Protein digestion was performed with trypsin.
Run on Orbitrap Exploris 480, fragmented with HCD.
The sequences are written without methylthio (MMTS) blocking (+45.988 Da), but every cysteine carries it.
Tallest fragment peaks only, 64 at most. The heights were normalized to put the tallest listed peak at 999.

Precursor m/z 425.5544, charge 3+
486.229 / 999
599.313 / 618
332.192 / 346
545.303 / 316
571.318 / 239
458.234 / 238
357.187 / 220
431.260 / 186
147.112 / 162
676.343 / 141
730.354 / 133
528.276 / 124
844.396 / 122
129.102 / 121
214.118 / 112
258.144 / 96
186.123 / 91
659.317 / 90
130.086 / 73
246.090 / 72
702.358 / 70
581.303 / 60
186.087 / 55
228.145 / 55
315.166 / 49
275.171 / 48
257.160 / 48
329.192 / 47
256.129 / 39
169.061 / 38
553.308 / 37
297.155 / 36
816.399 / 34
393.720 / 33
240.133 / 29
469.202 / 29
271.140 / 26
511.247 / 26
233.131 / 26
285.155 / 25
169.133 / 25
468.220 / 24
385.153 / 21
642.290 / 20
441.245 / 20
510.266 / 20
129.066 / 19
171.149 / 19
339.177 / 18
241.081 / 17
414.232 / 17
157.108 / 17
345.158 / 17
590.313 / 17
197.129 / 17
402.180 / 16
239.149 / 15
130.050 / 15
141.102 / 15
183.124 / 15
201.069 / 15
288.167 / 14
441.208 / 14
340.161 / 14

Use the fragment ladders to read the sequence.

Since the precursor at m/z 425.5544 has charge 3+, its neutral mass is 1273.641 Da.

y ions in order from the C-terminus, measured from water plus a proton (19.018):
y1 147.112: +128.094 = K
y2 275.171: +128.059 = Q
y3 332.192: +57.021 = G
y4 431.260: +99.068 = V
y5 545.303: +114.043 = N
y6 676.343: +131.040 = M
Delta mass, final y ion to intact peptide (MH+): 598.31 = residues not identified by this step

b-ion series, N-terminus onward, starting at 1.007 (a proton):
b2 228.145: +227.138 = a gap consistent with A + R, or L/I + N, or Q + V
b3 357.187: +129.042 = E
b4 486.229: +129.042 = E
b5 599.313: +113.084 = L/I
b6 730.354: +131.041 = M
b7 844.396: +114.042 = N

The steps fix {227.138}EELMNVGQK, where a mass stands for residues that they leave open. Any L could be I.

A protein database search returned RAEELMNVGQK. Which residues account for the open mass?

RA weighs 227.138, for the gap of 227.138.
Its calculated mass is 1273.645 Da, and the precursor gives 1273.641.

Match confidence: near certain, 99%
Peak identities: 129.10 (y1-H2O), 130.09 (y1-NH3), 147.11 (y1), 186.09 (internal GQ), 186.12 (internal NV-CO), 214.12 (internal NV), 228.15 (b2), 246.09 (internal MN), 257.16 (y2-H2O), 258.14 (y2-NH3), 271.14 (internal NVG), 275.17 (y2), 285.16 (internal VGQ), 315.17 (y3-NH3), 329.19 (a3), 332.19 (y3), 339.18 (b3-H2O), 340.16 (b3-NH3), 345.16 (internal MNV), 357.19 (b3), 402.18 (internal MNVG), 414.23 (y4-NH3), 431.26 (y4), 458.23 (a4), 468.22 (b4-H2O), 469.20 (b4-NH3), 486.23 (b4), 528.28 (y5-NH3), 545.30 (y5), 571.32 (a5), 581.30 (b5-H2O), 599.31 (b5), 659.32 (y6-NH3), 676.34 (y6), 702.36 (a6), 730.35 (b6), 816.40 (a7), 844.40 (b7)